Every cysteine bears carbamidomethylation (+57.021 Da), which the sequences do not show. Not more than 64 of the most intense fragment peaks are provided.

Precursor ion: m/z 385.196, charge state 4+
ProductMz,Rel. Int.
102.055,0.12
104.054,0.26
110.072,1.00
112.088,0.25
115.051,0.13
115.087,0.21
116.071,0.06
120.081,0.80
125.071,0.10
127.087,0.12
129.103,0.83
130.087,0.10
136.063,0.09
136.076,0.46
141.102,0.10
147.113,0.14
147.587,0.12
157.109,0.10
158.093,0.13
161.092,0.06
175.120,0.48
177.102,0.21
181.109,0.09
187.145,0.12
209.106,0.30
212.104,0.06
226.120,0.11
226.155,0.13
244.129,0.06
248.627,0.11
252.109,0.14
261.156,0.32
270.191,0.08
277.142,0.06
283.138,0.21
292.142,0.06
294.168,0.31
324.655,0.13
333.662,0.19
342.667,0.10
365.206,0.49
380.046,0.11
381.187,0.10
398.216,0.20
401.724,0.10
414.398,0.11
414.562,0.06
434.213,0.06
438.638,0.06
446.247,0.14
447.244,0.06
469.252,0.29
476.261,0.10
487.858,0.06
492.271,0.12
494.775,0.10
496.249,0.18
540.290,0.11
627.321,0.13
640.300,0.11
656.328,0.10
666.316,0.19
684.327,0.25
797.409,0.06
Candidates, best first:
1) RHAMSTLNSAAHNK (near certain, 99%)
Modified residues: none
Theoretical neutral mass: 1536.7579 Da
Neutral mass: 1536.755 Da
Peak identities: y1 147.113; y2 261.156; y3 398.216; y4 469.252; y5 540.290; y6 627.321; b2 294.168; b2++ 147.587; b3 365.206; b4 496.249; b4++ 248.627; b5++ 292.142; b6 684.327; b6++ 342.667; b7 797.409; y1-H2O 129.103; y1-NH3 130.087; y2-NH3 244.129; y3-NH3 381.187; b2-NH3 277.142; b5-H2O++ 283.138; b6-H2O 666.316; b6-H2O++ 333.662; a6 656.328; int HN 252.109; imm(M) 104.054; imm(H) 110.072; imm(R-NH3) 112.088

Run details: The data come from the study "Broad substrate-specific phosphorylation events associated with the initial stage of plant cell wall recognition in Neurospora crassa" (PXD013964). Derived from Neurospora crassa. Conditions of this sample: strain: FGSC 2489; genotype: wild type; medium: Vogel's salts, pre-grown on 2% sucrose; treatment: D-xylose; dose: 2 mM; time: 2 minute. Cleaved with trypsin. Data were collected on Q Exactive.